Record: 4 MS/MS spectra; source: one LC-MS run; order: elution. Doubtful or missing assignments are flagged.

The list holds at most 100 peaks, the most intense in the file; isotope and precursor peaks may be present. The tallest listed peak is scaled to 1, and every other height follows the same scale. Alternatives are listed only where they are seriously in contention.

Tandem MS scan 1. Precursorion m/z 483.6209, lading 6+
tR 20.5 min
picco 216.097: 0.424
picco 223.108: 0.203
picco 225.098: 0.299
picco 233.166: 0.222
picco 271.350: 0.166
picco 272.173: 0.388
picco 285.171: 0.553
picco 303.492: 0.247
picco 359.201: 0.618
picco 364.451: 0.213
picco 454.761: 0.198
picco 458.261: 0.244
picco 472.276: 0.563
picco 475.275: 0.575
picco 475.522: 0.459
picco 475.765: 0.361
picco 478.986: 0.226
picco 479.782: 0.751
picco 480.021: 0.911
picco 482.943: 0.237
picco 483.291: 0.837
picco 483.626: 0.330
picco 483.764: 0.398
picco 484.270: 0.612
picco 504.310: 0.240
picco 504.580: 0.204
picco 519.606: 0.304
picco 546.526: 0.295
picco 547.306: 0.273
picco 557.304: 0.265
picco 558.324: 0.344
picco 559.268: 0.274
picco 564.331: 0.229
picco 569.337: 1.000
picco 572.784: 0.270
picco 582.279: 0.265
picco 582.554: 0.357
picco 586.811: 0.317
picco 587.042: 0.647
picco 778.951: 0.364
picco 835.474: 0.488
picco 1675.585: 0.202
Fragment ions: no assignments
Suggested sequence: no peptide assigned

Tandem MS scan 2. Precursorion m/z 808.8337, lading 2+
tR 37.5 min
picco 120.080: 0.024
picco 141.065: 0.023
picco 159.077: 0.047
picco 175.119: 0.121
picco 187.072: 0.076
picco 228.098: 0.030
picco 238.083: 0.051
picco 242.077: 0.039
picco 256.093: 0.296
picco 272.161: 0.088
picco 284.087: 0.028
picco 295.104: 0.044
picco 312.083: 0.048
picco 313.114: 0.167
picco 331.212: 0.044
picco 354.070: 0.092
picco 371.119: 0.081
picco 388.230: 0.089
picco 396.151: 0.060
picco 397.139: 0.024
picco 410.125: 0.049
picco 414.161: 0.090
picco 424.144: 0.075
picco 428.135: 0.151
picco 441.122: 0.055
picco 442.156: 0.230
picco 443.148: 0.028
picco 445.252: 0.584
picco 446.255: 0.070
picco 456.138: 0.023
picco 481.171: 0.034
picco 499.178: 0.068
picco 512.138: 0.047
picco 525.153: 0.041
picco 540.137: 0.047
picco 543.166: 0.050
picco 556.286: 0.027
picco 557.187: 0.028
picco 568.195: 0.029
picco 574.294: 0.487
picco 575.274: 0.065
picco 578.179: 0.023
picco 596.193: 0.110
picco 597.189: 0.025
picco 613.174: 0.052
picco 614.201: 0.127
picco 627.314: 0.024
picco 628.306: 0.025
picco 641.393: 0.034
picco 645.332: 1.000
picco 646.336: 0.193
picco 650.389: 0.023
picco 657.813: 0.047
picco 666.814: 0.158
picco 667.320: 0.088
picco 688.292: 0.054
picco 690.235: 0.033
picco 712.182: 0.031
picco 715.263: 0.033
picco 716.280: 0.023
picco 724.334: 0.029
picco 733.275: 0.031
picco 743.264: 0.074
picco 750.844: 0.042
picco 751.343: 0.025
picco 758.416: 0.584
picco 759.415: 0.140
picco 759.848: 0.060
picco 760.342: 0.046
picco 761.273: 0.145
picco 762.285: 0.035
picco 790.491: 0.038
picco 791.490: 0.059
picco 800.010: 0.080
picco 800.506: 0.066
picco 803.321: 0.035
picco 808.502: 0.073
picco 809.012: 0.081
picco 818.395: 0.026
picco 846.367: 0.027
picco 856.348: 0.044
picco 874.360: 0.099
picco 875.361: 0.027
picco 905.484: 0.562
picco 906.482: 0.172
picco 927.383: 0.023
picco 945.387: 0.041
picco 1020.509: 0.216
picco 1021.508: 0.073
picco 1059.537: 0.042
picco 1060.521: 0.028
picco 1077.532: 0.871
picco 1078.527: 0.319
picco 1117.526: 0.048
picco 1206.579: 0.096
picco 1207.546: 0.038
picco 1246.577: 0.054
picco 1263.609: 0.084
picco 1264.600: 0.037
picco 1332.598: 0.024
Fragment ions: no assignments
Suggested sequence: none found

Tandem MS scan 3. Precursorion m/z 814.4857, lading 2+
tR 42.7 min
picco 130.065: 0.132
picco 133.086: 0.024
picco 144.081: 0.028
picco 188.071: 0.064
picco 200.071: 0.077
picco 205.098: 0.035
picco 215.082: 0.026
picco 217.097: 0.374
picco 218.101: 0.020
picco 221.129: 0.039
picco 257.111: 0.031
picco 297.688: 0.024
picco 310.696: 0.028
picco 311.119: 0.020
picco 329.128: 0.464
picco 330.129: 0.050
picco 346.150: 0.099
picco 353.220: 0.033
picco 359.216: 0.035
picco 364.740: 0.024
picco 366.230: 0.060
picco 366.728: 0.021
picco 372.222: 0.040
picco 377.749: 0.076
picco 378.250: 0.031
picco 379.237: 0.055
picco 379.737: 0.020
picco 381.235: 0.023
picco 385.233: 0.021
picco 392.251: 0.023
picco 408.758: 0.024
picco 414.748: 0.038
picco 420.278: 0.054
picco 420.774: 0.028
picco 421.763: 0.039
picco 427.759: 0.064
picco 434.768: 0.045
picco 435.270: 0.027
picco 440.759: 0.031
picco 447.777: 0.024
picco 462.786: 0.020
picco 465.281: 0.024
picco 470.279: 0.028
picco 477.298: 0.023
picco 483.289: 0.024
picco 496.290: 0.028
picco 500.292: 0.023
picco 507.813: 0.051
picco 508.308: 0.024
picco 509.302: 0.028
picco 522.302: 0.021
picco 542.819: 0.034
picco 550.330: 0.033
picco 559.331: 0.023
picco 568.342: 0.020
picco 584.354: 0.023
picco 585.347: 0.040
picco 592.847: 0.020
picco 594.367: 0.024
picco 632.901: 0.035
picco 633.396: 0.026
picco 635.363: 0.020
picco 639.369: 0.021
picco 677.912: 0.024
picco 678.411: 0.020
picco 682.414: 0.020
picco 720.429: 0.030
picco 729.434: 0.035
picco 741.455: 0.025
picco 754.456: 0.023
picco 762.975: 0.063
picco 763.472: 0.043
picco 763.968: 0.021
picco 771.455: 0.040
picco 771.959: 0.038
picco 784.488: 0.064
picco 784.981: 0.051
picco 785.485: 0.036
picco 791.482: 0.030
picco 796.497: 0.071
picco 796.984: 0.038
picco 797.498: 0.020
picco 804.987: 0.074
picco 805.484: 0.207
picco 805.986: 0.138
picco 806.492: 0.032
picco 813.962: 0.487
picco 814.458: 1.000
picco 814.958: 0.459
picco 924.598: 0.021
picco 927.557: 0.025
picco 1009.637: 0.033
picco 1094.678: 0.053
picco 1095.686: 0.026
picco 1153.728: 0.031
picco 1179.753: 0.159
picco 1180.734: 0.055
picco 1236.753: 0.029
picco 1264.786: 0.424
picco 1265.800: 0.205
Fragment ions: no assignments
Suggested sequence: unidentified

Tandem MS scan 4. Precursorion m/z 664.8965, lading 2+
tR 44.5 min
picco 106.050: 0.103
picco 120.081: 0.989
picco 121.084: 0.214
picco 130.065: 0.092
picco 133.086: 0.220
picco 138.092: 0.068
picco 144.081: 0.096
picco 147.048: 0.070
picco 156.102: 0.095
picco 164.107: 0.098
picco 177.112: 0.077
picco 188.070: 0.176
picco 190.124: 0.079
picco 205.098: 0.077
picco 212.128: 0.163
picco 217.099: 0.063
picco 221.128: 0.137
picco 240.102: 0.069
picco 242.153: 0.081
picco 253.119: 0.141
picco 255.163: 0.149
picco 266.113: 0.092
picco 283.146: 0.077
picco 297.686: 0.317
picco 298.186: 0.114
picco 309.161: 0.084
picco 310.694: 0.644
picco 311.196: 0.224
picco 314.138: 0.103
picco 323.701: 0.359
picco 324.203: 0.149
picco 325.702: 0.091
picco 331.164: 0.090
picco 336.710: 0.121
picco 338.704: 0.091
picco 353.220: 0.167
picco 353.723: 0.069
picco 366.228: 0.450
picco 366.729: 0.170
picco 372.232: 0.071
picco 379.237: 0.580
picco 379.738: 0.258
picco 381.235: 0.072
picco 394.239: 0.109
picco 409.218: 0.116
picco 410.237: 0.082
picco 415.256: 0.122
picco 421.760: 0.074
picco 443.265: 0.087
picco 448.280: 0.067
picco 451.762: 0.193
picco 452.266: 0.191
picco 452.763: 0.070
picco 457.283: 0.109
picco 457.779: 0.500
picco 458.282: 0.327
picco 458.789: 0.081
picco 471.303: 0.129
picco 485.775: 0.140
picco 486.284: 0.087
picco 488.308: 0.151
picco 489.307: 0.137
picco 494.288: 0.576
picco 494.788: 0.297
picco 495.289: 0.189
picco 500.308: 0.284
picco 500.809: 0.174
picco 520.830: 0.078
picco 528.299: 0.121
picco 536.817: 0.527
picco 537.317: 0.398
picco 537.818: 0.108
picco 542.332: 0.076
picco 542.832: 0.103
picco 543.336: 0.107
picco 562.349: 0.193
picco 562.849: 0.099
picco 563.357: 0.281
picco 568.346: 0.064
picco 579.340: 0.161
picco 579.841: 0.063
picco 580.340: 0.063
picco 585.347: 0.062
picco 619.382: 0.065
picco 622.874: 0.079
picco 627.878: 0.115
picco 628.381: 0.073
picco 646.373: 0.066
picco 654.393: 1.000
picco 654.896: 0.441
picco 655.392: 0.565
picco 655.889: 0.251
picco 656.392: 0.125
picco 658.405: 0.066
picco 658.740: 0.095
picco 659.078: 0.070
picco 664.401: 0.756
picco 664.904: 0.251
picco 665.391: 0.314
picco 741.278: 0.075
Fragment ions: no assignments
Suggested sequence: no confident match

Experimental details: Derived from Homo sapiens. Undigested sample; no protease applied. Tandem mass spectra were obtained on Q Exactive HF.